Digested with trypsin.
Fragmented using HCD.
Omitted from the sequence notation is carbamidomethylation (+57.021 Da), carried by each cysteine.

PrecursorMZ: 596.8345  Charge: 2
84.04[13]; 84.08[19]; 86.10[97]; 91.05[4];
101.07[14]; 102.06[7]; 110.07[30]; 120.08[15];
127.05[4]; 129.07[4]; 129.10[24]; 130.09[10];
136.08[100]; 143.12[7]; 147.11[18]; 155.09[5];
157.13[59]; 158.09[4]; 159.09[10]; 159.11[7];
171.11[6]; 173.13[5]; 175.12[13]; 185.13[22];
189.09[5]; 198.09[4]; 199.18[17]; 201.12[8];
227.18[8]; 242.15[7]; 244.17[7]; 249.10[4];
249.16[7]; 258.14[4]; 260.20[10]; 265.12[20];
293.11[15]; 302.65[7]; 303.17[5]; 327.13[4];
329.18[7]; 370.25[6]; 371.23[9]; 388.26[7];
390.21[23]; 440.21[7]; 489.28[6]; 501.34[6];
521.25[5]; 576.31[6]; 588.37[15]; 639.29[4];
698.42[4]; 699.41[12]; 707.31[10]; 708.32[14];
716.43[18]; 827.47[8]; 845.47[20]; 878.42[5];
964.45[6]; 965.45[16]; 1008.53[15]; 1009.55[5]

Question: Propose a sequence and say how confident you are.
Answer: {"ALYEQSLQIK": 0.99}

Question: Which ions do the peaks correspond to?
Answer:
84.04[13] imm E-H2O; 84.08[19] imm K-NH3; 86.10[97] imm L/I; 91.05[4] n/a;
101.07[14] imm Q; 102.06[7] imm E; 110.07[30] n/a; 120.08[15] n/a;
127.05[4] n/a; 129.07[4] n/a; 129.10[24] y1-H2O+; 130.09[10] y1-NH3+;
136.08[100] imm Y; 143.12[7] n/a; 147.11[18] y1+; 155.09[5] n/a;
157.13[59] a2+; 158.09[4] n/a; 159.09[10] n/a; 159.11[7] n/a;
171.11[6] n/a; 173.13[5] internal SL-CO; 175.12[13] n/a; 185.13[22] b2+;
189.09[5] n/a; 198.09[4] n/a; 199.18[17] n/a; 201.12[8] internal SL;
227.18[8] n/a; 242.15[7] internal LQ; 244.17[7] n/a; 249.10[4] n/a;
249.16[7] n/a; 258.14[4] n/a; 260.20[10] y2+; 265.12[20] internal YE-CO;
293.11[15] internal YE; 302.65[7] n/a; 303.17[5] n/a; 327.13[4] n/a;
329.18[7] internal QSL; 370.25[6] y3-H2O+; 371.23[9] y3-NH3+; 388.26[7] y3+;
390.21[23] n/a; 440.21[7] n/a; 489.28[6] n/a; 501.34[6] y4+;
521.25[5] n/a; 576.31[6] n/a; 588.37[15] y5+; 639.29[4] n/a;
698.42[4] y6-H2O+; 699.41[12] y6-NH3+; 707.31[10] n/a; 708.32[14] n/a;
716.43[18] y6+; 827.47[8] y7-H2O+; 845.47[20] y7+; 878.42[5] n/a;
964.45[6] n/a; 965.45[16] n/a; 1008.53[15] y8+; 1009.55[5] n/a

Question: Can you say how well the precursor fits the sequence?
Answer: Against the calculated m/z of 596.8322, the error is +3.8 ppm.

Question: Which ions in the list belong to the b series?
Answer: b2.

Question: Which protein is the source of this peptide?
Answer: Cop9 signalosome complex subunit 2 (EmuJ_000119600, A0A087VZ03), residues 218 to 227; the same sequence is also encoded elsewhere (other genes: 1).